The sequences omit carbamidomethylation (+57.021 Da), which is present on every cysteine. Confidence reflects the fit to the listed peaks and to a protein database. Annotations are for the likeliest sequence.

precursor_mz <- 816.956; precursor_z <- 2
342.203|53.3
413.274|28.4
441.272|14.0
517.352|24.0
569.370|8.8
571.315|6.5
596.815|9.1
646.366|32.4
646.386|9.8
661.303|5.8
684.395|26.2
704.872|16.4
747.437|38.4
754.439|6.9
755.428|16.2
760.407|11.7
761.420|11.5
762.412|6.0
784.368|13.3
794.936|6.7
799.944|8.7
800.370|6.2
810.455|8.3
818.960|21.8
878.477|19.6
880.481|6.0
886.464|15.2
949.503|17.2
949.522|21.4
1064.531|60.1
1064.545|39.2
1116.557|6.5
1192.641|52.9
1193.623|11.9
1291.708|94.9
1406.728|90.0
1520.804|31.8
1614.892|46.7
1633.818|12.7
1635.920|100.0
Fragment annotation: 517.352 = y(4), 646.386 = y(5) +E, 747.437 = y(6) +T, 878.477 = y(7) +M, 949.522 = y(8) +A, 1064.545 = y(9) +D, 1192.641 = y(10) +K, 596.815 = y(10)^2, 1291.708 = y(11) +V, 646.366 = y(11)^2, 1406.728 = y(12) +D, 760.407 = y(13)^2 +L, 342.203 = b(3) +ILD, 441.272 = b(4) +V, 569.370 = b(5) +K, 684.395 = b(6) +D, 755.428 = b(7) +A, 886.464 = b(8) +M, 1116.557 = b(10) +TE, 413.274 = a(4)
Leading candidate: ILDVKDAMTETLKR - high
Modifications: none
Chemical formula: C70H125N19O23S
Calculated mass: 1631.8916 Da
Matched intensity: 60%
Bonds covered: 10 of 13

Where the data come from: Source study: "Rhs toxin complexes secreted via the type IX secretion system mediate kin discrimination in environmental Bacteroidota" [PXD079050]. Taxonomy: Chryseobacterium nematophagum. Digest: trypsin. Instrument used: timsTOF HT.